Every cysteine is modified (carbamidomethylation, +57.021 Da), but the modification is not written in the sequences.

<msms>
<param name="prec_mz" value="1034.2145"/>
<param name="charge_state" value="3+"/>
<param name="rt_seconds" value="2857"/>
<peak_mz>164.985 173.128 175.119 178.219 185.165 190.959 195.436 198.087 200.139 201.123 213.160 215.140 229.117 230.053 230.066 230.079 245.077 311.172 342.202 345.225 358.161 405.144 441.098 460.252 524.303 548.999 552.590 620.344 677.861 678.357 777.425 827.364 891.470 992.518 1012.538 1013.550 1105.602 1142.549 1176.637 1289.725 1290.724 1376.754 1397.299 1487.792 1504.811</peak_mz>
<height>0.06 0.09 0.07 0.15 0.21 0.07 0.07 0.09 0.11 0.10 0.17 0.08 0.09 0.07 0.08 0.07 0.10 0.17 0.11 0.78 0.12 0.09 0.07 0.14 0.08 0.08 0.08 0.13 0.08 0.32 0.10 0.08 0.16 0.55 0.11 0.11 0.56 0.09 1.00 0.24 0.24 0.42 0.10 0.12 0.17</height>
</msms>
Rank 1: IVEQM(ox)KPAVNLDELQSIAITNVFADGLR [99%]
Chemical formula: C136H226N36O44S; Monoisotopic mass: 3099.6274 Da; Precursor mass error: -1.9 ppm; Matched intensity: 78%; Protein match: DUF4168 domain-containing protein (Fjoh_4943, A5FA26); Organism: Flavobacterium johnsoniae; Stretches of unproven order: I1-V2, Q4-L11, E13-L14, F23-A24, G26-L27
Peak labels: 173.128: int. SI-CO, 175.119: y1+, 185.165: a2+, 201.123: int. SI, 213.160: b2+, 215.140: int. IT, 229.117: int. VE, 245.077: int. DE, 342.202: b3+, 345.225: y3+, 358.161: int. LDE, 405.144: int. EQM(ox), 460.252: y4+, 620.344: b11++, 677.861: b12++, 678.357: y6+, 777.425: y7+, 891.470: y8+, 992.518: y9+, 1105.602: y10+, 1176.637: y11+, 1289.725: y12+, 1290.724: y12+ M+1, 1376.754: y13+, 1487.792: y14-NH3+, 1504.811: y14+

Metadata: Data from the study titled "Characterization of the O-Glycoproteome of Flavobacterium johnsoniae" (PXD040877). The sample was prepared from Flavobacterium johnsoniae UW101. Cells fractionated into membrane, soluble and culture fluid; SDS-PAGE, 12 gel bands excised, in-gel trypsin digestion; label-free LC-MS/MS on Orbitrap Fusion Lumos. Enzyme: trypsin. Which instrument? Orbitrap Fusion Lumos.